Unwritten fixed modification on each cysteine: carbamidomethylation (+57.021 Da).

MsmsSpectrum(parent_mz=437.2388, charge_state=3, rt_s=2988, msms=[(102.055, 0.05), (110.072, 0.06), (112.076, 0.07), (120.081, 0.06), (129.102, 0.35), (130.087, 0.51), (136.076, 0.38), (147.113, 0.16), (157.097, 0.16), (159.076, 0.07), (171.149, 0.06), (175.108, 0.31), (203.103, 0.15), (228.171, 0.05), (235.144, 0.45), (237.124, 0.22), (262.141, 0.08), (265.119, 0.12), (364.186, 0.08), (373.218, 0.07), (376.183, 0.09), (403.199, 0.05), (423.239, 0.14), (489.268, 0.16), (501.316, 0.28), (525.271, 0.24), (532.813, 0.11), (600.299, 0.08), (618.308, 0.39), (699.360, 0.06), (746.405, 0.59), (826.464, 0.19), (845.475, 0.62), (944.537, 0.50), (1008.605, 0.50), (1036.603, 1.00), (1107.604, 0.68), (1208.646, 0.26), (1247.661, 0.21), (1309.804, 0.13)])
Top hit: TTYVVKELNDK
Estimated probability: 0.99
Other possibilities: none
Mods: none | Elemental formula: C58H96N14O20 | Theoretical neutral mass: 1308.6925 Da | Precursor error: +1.6 ppm | Cleavages seen: 10 of 10 | Residues whose order the peaks leave open: none
Fragment annotation: 147.113 (y1), 262.141 (y2), 376.183 (y3), 489.268 (y4), 618.308 (y5), 746.405 (y6), 845.475 (y7), 423.239 (y7^2), 944.537 (y8), 1107.604 (y9), 1208.646 (y10), 203.103 (b2), 129.102 (y1-18), 130.087 (y1-17), 600.299 (y5-18), 175.108 (a2), 228.171 (int(VK)), 237.124 (int(TY-28)), 265.119 (int(TY)), 364.186 (int(TYV)), 102.055 (immonium E), 136.076 (immonium Y)

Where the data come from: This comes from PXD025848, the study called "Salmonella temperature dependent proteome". The sample was sourced from Salmonella enterica subsp. enterica serovar Typhimurium str. 14028S. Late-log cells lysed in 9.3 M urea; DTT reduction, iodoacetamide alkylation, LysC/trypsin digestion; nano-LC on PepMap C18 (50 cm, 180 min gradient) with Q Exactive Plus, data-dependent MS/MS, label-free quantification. The sample: strain: 14028s (NCTC 12023); genotype: wild type; material: whole cell lysate; treatment: growth temperature 20 °C; medium: LB medium. Peptides were produced with trypsin as the protease.